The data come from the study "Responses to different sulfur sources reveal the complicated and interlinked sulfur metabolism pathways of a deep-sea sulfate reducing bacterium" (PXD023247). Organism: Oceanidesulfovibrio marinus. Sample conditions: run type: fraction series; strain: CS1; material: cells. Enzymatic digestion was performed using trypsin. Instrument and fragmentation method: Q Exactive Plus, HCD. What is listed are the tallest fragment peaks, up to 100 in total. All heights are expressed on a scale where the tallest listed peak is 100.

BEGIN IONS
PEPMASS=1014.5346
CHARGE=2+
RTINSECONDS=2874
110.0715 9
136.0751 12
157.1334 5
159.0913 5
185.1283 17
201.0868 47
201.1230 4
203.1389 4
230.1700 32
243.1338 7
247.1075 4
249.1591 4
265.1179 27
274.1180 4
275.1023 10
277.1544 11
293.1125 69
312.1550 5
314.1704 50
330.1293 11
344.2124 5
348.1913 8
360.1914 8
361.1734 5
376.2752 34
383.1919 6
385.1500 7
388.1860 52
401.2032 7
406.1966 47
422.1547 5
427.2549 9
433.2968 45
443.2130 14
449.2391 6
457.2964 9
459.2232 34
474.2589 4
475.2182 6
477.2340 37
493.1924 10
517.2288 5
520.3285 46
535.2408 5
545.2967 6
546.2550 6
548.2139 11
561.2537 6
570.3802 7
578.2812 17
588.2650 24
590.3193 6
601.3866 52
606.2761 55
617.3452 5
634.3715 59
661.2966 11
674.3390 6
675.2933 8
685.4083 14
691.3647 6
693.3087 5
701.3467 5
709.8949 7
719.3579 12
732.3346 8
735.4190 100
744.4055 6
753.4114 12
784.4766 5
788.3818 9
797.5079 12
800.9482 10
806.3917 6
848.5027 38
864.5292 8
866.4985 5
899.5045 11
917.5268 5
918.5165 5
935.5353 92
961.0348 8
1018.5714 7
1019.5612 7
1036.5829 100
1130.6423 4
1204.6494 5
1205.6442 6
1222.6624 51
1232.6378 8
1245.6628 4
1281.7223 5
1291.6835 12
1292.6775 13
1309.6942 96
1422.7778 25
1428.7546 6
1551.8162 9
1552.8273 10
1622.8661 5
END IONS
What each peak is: y1 +K(+229.16) (376.2752), y2 +G (433.2968), y3 +S (520.3285), y4 +N (634.3715), y5 +T (735.4190), y6 +L (848.5027), y7 +S (935.5353), y8 +T (1036.5829), y9 +W (1222.6624), y10 +S (1309.6942), y11 +I (1422.7778), y12 +E (1551.8162), y13 +A (1622.8661), b2 +EY (293.1125), b3 +L (406.1966), b4 +A (477.2340), b5 +E (606.2761), b6 +I (719.3579), b7 +S (806.3917), y4-NH3 (617.3452), y7-H2O (917.5268), y7-NH3 (918.5165), y8-H2O (1018.5714), y8-NH3 (1019.5612), y9-H2O (1204.6494), y9-NH3 (1205.6442), y10-H2O (1291.6835), y10-NH3 (1292.6775), b2-H2O (275.1023), b3-H2O (388.1860), b4-H2O (459.2232), b5-H2O (588.2650), b6-H2O (701.3467), b7-H2O (788.3818), a2 (265.1179), a4 (449.2391), a5 (578.2812), a6 (691.3647), internal LA-CO (157.1334), internal LA (185.1283), internal AE (201.0868), internal IS (201.1230), internal EI (243.1338), internal YL-CO (249.1591), internal SW (274.1180), internal YL (277.1544), internal LAE (314.1704), internal YLA (348.1913), internal AEIS (401.2032), internal LAEI (427.2549), immonium Y (136.0751), immonium W (159.0913), cleaved tag (230.1700), y12 M+1 (1552.8273)
Best hit: EYLAEISWTSLTNSGK(+229.16), 90%
Elemental formula: C88[13C]4H143N20[15N]O30
Intensity explained: 79%
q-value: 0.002
From protein: DUF4198 domain-containing protein (DQK91_18590, A0A6P1ZCS2)
Location: 81-96
Organism: Oceanidesulfovibrio marinus
Measured neutral mass: 2027.055 Da
Stretches of unproven order: E1-Y2